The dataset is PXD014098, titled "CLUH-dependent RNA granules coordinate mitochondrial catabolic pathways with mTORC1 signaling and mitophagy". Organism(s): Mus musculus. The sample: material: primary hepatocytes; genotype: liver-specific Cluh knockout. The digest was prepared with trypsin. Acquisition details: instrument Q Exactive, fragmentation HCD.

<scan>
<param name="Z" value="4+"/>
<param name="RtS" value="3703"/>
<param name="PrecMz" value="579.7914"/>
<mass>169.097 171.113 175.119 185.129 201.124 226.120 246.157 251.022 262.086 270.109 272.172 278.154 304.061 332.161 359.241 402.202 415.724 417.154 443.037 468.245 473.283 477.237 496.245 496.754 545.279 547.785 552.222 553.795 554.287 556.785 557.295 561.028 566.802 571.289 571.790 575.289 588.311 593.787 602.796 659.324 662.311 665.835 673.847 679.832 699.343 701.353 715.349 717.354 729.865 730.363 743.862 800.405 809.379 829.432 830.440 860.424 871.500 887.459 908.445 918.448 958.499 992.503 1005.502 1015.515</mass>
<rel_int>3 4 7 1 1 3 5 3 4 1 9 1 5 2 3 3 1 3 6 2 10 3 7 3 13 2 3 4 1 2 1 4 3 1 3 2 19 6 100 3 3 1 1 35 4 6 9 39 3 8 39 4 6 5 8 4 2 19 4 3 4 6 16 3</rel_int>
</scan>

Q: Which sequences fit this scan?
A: VRHREEGAPGDPGAGLEDNLAR (98%)

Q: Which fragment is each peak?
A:
175.119	y1
246.157	y2
359.241	y3
473.283	y4
588.311	y5
717.354	y6
830.440	y7
415.724	y7++
887.459	y8
958.499	y9
1015.515	y10
556.785	y11++
468.245	b8++
545.279	b10++
602.796	b11++
402.202	b11+++
679.832	b13++
715.349	b14++
477.237	b14+++
743.862	b15++
496.245	b15+++
800.405	b16++
571.289	y5-NH3
699.343	y6-H2O
547.785	y11-H2O++
918.448	b8-NH3
593.787	b11-H2O++
575.289	precursor-H2O++++
169.097	int. AP
171.113	int. GL
185.129	int. LA
226.120	int. GAP
270.109	int. PGD